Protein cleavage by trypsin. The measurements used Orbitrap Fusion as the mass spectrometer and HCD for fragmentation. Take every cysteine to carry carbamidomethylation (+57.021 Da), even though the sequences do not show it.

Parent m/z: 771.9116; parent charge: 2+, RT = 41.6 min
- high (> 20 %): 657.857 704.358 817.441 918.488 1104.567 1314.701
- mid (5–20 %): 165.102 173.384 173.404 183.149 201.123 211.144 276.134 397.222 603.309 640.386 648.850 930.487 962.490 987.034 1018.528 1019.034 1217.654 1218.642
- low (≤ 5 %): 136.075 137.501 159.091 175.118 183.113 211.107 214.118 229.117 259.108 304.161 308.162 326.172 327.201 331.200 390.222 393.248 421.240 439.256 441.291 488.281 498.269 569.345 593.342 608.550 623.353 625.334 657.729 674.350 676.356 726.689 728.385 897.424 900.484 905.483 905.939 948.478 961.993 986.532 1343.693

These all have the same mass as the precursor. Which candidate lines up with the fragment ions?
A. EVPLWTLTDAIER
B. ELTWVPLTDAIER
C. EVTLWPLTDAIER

Choice A, EVPLWTLTDAIER.

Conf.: 0.99
Fragment ions:
159.091	imm(W)
175.118	y1
183.149	int(PL-28)
201.123	a2
211.107	b2-18
211.144	int(PL)
229.117	b2
304.161	y2
308.162	b3-18
326.172	b3
397.222	int(PLW)
421.240	b4-18
439.256	b4
488.281	y4
498.269	int(PLWT)
603.309	y5
625.334	b5
648.850	y11-18^2+
657.857	y11^2+
704.358	y6
817.441	y7
900.484	y8-18
918.488	y8
1104.567	y9
1217.654	y10
1314.701	y11